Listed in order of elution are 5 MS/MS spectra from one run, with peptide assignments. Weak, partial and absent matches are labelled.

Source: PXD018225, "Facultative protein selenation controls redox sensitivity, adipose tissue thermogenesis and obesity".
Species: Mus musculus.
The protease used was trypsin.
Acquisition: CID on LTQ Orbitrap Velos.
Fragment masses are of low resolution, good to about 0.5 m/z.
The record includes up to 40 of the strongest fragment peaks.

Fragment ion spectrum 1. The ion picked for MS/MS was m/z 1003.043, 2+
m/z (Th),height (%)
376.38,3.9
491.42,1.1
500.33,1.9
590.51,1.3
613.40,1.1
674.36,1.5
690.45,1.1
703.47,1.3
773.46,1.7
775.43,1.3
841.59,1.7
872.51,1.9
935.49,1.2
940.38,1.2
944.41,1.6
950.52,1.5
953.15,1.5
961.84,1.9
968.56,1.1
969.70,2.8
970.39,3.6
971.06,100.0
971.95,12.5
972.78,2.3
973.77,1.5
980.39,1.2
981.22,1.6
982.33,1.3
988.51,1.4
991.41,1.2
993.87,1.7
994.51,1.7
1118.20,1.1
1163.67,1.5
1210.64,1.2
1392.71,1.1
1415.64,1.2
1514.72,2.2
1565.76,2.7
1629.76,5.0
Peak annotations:
376.38: y1
969.70: b7
Peptide matches:
- (tmt)-AAQLC(nem)GAGM(ox)AAVVDK(tmt) as its M+1 isotope [0.85]
- none of these [0.15]
Mods: a TMT 6/10/11-plex tag on the N-terminus, N-ethylmaleimide on C5, oxidation on M9 and a TMT 6/10/11-plex tag on K15
Protein match: Hexokinase-2 (Hk2, O08528)
Residues: 830-844

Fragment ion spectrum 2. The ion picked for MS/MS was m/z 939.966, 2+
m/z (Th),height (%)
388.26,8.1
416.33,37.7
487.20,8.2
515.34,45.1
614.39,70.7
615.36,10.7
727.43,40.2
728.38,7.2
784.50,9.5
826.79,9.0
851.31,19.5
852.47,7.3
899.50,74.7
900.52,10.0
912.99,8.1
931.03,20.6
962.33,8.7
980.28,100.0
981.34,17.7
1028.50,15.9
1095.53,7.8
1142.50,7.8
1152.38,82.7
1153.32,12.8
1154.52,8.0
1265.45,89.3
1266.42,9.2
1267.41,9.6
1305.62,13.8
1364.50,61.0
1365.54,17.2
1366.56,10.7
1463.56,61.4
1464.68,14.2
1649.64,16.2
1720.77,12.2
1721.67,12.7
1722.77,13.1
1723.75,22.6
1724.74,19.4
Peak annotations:
388.26: a1 or y4
416.33: b1
487.20: a2
515.34: b2
614.39: b3
615.36: b3 iso1
727.43: b4
728.38: b4 iso1
784.50: b5
851.31: y8
852.47: y8 iso1
899.50: b6
900.52: b6 iso1
931.03: prec-H2O++
962.33: y9-H2O
980.28: y9
981.34: y9 iso1
1028.50: b7
1095.53: y10
1142.50: b8
1152.38: y11
1153.32: y11 iso1
1265.45: y12
1266.42: y12 iso1
1305.62: b9
1364.50: y13
1365.54: y13 iso1
1463.56: y14
1464.68: y14 iso1
Peptide matches:
- (tmt)-WVVIGDENYGEGS(-h2o)SR [0.35]
- (tmt)-WVVIGDENYGEGSS(-h2o)R [0.35]
- (tmt)-WVVIGDENYGE(-h2o)GSSR [0.10]
- none of these [0.20]
Protein match: Aconitate hydratase, mitochondrial (Aco2, Q99KI0)
Residues: 657-671

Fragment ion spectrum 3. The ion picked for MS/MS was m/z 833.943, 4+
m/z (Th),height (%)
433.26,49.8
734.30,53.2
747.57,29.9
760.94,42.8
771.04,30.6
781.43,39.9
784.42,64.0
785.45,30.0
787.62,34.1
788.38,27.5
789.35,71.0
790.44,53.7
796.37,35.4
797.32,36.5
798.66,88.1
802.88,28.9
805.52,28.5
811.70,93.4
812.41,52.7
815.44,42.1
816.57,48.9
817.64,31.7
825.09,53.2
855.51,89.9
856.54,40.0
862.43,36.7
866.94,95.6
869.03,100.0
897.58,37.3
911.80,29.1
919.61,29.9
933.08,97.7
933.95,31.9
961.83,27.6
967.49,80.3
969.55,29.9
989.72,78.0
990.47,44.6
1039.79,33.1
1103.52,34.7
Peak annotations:
433.26: y2
734.30: y4
747.57: b8++
798.66: y12++
805.52: y18+++
811.70: b9++
862.43: y5
866.94: b18+++
869.03: b10++
897.58: b11++
933.08: b12++
989.72: b13++
1103.52: b15++
Peptide matches:
- (tmt)-K(tmt)TETVC(nem)TFQDGALVQHQQWDGK(tmt) as its M+1 isotope [0.90]
- (tmt)-K(tmt)TETVC(nem)TFQDGALVQ(deam)HQQWDGK(tmt) [0.05]
Mods: a TMT 6/10/11-plex tag on the N-terminus, a TMT 6/10/11-plex tag on K1, N-ethylmaleimide on C6 and a TMT 6/10/11-plex tag on K22
Protein match: Fatty acid-binding protein 5 (Fabp5, Q05816)
Residues: 82-103

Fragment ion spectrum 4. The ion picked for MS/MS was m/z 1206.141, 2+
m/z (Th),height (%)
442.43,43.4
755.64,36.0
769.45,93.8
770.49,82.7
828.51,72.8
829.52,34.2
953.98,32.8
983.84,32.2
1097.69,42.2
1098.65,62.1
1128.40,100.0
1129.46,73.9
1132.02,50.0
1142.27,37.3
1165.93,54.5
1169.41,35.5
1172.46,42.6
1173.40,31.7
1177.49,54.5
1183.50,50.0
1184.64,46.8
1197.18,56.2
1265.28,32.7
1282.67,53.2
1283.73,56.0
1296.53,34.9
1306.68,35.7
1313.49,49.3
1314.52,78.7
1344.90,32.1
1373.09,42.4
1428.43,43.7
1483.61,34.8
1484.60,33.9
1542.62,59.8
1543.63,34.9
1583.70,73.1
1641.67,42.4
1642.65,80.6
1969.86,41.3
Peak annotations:
442.43: b2
769.45: b5
1097.69: b8
1128.40: y9
1129.46: y9 iso1
1282.67: b10
1313.49: y11
1428.43: y12
1542.62: y13
1543.63: y13 iso1
1641.67: y14
Peptide matches:
- (tmt)-IVVLDVNDNAPEFAQAFYR as its M+1 isotope [0.75]
- (tmt)-IVVLDVN(deam)DNAPEFAQAFYR [0.15]
Protein match: Protocadherin beta 22 (Pcdhb22, Q91XZ8)
Residues: 228-246

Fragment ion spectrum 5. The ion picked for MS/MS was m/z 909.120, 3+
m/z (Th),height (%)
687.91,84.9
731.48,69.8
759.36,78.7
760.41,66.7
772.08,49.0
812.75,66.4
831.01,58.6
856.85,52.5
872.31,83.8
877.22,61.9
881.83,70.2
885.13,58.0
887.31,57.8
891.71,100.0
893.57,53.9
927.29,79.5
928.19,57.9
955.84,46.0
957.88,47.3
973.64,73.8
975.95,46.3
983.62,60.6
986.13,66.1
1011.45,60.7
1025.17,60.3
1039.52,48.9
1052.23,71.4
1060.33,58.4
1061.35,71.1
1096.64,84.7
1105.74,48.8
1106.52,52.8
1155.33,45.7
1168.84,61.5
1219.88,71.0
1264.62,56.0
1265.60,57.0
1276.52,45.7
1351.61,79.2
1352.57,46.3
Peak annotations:
759.36: y7 or b4
872.31: y8
927.29: b14++
983.62: y18++ or b15++
1155.33: y21++
1264.62: b9
1276.52: y11
1351.61: b10
1352.57: b10 iso1
Peptide matches:
- (tmt)-WDNNYGDGISPM(ox)AWIGSVDILR as its M+1 isotope [0.35]
- none of these [0.65]